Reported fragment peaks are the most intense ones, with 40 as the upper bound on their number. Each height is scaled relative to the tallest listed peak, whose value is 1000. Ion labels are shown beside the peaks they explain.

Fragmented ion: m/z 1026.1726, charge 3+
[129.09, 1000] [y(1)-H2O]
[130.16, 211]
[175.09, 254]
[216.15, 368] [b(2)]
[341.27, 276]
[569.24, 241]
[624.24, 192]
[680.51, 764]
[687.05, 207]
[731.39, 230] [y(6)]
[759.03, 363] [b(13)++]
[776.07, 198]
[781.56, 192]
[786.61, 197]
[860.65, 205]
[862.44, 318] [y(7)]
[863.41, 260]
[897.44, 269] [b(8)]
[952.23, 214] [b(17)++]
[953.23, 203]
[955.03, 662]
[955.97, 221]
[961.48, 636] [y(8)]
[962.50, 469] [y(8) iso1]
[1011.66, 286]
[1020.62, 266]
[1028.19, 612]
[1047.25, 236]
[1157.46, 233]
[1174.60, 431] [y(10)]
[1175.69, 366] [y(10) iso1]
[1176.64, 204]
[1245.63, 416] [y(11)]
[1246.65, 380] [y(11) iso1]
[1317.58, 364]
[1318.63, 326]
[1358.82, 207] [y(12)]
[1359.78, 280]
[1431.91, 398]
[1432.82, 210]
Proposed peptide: SKPDKDLLMEEDDMALANVVMQEAQKK (90%)
PTMs: none
Monoisotopic mass: 3075.4927 Da
Bonds covered: 9 of 26
From protein: Condensin-2 complex subunit D3 (NCAPD3, P42695)
Stretches of unproven order: S1-K2, P3-L8, M9-D13, M14-A15, N18-V19, Q22-K27

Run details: Species of origin: Homo sapiens. Recorded for this sample: strain: HEK; material: cell lysate; extract: GFP-Trap immunoprecipitation, on-bead trypsin/LysC digest; time: 2 days after transfection. The enzyme used for digestion was trypsin. The measurements used Orbitrap Fusion as the mass spectrometer and HCD for fragmentation. Fragment masses are of low resolution, good to about 0.5 m/z.